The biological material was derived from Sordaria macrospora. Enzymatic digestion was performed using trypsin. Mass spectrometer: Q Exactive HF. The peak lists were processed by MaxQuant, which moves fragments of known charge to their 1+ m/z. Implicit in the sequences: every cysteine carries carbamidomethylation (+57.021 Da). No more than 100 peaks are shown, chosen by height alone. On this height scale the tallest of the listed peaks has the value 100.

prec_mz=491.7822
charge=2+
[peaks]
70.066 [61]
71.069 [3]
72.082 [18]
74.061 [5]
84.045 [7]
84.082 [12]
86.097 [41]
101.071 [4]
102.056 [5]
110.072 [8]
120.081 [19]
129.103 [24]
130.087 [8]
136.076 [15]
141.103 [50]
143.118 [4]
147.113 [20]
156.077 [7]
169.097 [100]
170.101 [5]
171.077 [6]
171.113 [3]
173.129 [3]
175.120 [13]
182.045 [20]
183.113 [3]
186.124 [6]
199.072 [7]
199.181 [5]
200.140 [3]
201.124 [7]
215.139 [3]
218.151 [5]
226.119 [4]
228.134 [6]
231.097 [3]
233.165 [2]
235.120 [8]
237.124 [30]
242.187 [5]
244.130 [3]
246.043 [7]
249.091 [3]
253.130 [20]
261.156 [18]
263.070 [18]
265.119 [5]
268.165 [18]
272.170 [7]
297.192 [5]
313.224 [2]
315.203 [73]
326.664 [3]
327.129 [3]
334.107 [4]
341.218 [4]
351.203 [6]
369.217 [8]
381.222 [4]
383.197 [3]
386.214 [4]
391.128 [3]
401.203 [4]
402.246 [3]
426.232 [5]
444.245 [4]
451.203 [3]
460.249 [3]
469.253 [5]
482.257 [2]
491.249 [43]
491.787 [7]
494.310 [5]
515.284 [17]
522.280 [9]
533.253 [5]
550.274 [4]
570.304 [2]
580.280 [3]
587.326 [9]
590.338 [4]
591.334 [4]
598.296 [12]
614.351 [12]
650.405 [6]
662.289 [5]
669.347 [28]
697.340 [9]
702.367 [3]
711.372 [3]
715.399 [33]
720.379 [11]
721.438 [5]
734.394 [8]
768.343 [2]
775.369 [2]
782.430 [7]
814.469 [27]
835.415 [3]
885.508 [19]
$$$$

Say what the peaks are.
70.07: P immonium; 71.07: P immonium isotope; 72.08: V immonium; 74.06: T immonium; 84.05: E-H2O immonium; 84.08: K-NH3 immonium; 102.06: E immonium; 129.10: y1-H2O; 130.09: y1-NH3; 141.10: a2; 143.12: int(AV-CO); 147.11: y1; 169.10: b2; 170.10: b2 isotope; 171.11: int(AV); 200.14: y2-H2O; 201.12: y2-NH3; 218.15: y2; 268.17: b3; 297.19: y3-H2O; 315.20: y3; 341.22: a4; 351.20: b4-H2O; 369.22: b4; 401.20: int(TVAE); 426.23: y4-H2O; 444.25: y4; 491.79: p++; 515.28: y5; 614.35: y6; 715.40: y7; 814.47: y8; 885.51: y9

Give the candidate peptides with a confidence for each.
PAVTVAEPAK
P(correct): 99%
Lower-ranked matches: none

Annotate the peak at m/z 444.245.
The peak at m/z 444.245 comes from y4, that is, the last 4 residues (EPAK), charge 1+.